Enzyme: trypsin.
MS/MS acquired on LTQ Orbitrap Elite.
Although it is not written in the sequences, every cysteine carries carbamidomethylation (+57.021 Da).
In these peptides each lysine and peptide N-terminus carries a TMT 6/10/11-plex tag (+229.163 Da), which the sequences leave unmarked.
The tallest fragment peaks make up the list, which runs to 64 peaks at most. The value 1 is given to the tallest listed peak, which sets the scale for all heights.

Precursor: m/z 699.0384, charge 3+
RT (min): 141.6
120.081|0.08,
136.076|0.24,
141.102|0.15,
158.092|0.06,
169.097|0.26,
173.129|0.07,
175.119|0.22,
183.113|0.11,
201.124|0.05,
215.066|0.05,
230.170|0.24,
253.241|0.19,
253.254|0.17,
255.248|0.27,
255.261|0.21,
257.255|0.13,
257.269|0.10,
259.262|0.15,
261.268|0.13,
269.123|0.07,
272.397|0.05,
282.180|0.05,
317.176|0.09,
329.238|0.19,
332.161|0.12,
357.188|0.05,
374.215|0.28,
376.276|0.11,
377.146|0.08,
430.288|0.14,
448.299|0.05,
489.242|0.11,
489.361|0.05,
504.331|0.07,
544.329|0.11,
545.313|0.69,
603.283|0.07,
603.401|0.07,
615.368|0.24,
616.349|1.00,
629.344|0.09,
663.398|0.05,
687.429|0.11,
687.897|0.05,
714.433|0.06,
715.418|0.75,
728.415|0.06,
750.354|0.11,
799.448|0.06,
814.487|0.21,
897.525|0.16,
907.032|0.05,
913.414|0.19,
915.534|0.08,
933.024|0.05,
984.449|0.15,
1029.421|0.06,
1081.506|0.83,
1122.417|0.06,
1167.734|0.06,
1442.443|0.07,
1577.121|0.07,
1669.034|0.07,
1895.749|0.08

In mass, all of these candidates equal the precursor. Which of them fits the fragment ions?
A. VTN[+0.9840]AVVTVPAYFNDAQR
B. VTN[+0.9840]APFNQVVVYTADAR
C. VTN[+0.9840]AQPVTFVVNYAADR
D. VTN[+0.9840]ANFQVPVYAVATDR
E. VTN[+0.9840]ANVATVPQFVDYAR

A; VTN[+0.9840]AVVTVPAYFNDAQR.

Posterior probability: 98%
Marked peaks: 616.349 b4, 1081.506 y9, 715.418 b5, 545.313 b3, 374.215 y3, 169.097 int PA, 230.170 intact tag, 136.076 Imm-Y, 175.119 y1, 814.487 b6, 913.414 y7, 329.238 b1, 897.525 b7-H2O, 141.102 int PA-CO, 984.449 y8, 430.288 b2, 332.161 int PAY, 489.242 y4, 750.354 y6, 183.113 int VT-H2O, 915.534 b7, 120.081 Imm-F, 377.146 int FND, 603.283 y5, 173.129 int VT-CO, 158.092 y1-NH3, 357.188 y3-NH3, 201.124 int VT